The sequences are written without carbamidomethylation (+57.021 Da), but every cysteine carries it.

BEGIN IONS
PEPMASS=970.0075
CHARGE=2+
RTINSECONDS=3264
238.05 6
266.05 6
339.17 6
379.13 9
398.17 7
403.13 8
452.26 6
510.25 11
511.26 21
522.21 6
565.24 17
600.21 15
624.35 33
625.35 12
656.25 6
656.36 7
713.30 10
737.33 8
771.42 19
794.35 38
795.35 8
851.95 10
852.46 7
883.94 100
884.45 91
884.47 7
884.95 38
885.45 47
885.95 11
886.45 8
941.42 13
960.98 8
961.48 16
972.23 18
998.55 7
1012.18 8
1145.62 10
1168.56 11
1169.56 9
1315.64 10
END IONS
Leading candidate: ATPQILFNLFGTAGDVM(+15.99)K, 99%
Monoisotopic mass: 1937.9921 Da
Precursor mass error: +4.3 ppm
Share of listed intensity explained: 48%
Backbone bonds with an ion: 9 of 17
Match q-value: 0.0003
Source protein: Polypyrimidine tract-binding protein 1/2 (PTBP-A, A0AA51UAN1)
Residues the ladder does not order: A1-T2, P3-Q4, N8-L9, T12-A13, G14-K18
Peak annotations: y16^2 at 883.94 | y8 at 794.35 | b6 at 624.35 | b5 at 511.26 | b7 at 771.42 | y5 at 565.24 | y9 at 941.42 | b6 iso1 at 625.35 | y11 at 1168.56 | b10 at 1145.62 | y12 at 1315.64 | y11 iso1 at 1169.56 | y8 iso1 at 795.35 | parent-H2O^2 at 960.98 | y7 at 737.33 | b9 at 998.55 | b4 at 398.17

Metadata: The sample comes from Euglena gracilis. Guanidine lysis, reduction/alkylation, methanol/chloroform precipitation, Trypsin/Lys-C digestion; K-epsilon-GG peptide immunoaffinity enrichment; nanoElute 2 LC with timsTOF HT, 60 min DDA, FragPipe search. Sample conditions: strain: NIES-48; material: cells; treatment: anaerobic (sealed, dark, no shaking, 2 days); medium: nitrogen-free modified Cramer-Myers medium pH 3.5; extract: K-epsilon-GG ubiquitin remnant peptide enrichment; method: timsTOF HT, 60 min gradient, DDA. Cleaved with trypsin. The fragment scans are low resolution (about ±0.5 m/z).